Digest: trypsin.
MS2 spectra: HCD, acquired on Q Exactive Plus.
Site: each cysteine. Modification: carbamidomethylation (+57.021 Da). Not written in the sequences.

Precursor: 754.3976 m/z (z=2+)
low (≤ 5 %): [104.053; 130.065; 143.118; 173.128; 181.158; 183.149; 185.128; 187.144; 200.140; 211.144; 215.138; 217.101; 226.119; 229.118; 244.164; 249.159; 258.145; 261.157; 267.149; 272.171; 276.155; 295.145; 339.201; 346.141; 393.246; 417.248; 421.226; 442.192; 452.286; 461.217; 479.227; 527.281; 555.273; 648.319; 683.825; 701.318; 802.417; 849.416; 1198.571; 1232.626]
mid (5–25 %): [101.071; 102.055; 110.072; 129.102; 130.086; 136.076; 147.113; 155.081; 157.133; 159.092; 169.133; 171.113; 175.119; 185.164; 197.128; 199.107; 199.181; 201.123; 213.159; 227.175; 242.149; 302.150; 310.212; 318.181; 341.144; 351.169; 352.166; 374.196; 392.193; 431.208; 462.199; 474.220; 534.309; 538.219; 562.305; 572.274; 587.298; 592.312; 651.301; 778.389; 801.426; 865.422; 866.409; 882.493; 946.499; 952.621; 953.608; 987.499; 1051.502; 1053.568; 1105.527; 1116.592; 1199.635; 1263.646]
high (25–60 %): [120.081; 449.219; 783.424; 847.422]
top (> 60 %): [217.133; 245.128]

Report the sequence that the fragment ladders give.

The uncharged mass of the precursor at m/z 754.3976 (2+) is 1506.781 Da.

Beginning at water plus a proton (19.018), read the y ions from the C-terminus:
y1 147.113: +128.095 = K
y3 351.169: +204.056 = a gap that could be G + M(+15.99)
y4 479.227: +128.058 = Q
y5 592.312: +113.085 = L/I
y6 778.389: +186.077 = W
y7 865.422: +87.033 = S
y8 1051.502: +186.080 = W
y9 1198.571: +147.069 = F
The whole peptide (MH+) lies 309.22 above the last y ion, matching an unassigned stretch

We read the b series from the N-terminus, starting from a proton (1.007):
b2 213.159: +212.152 = a gap that could be L/I + V
b3 310.212: +97.053 = P

These singly charged ions give only part of the sequence: {212.152}PFWSWLQ{204.056}K. Leu and Ile weigh the same, so both are written L.

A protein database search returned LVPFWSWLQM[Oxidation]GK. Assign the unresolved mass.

212.152: LV, 212.152 by calculation
204.056: M[Oxidation]G, 204.057 by calculation
Calculated mass 1506.769 Da; observed 1506.781 Da.

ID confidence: 90%
Interpreted peaks: 120.081 imm(F), 185.164 a2, 129.102 y1-H2O, 1051.502 y8, 865.422 y7, 147.113 y1, 159.092 imm(W), 987.499 y8-CH4SO, 801.426 y7-CH4SO, 130.086 y1-NH3, 592.312 y5, 778.389 y6, 351.169 y3, 213.159 b2, 101.071 imm(Q), 310.212 b3, 431.208 internal-PFW, 462.199 y4-NH3, 479.227 y4, 104.053 imm(M), 1198.571 y9, 461.217 y4-H2O, 648.319 y10 2+
Likely also present: PFFGIVPVLM[Oxidation]DEK [z=2] - 245.128 b2, 276.155 y2, 392.193 b3, 449.219 b4, 538.219 y4, 562.305 b5, 651.301 y5, 847.422 y7, 1116.592 y10